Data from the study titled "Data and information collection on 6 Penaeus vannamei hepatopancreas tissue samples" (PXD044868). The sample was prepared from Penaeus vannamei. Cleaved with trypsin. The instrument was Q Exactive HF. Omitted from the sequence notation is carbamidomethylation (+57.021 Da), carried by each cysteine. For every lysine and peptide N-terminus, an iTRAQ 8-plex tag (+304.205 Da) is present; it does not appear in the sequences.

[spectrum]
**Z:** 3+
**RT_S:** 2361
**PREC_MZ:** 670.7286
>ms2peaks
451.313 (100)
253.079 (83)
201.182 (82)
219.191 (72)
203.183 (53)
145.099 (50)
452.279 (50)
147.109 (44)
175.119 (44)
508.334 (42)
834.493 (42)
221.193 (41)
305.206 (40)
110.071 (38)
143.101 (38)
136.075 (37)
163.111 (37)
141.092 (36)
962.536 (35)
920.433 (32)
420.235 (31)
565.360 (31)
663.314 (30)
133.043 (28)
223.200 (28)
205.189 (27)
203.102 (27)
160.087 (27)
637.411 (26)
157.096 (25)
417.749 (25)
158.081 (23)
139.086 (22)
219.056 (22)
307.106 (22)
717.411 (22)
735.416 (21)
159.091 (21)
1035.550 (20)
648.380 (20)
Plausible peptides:
* TEISINLTPTQGK (99%)
PTMs: only the fixed ones | Formula: C74[13C]14H152N22[15N]2O28 | Theoretical neutral mass: 2009.1618 Da | Mass error: +1.1 ppm | Matched intensity: 19% | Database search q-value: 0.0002 | Cleavage: one end was not made by the enzyme
Interpreted peaks:
| m/z | ion |
|---|---|
| 417.749 | y5²⁺ |
| 451.313 | y1 |
| 508.334 | y2 |
| 648.380 | b3 |
| 735.416 | b4 |
| 834.493 | y5 |
| 962.536 | b6 |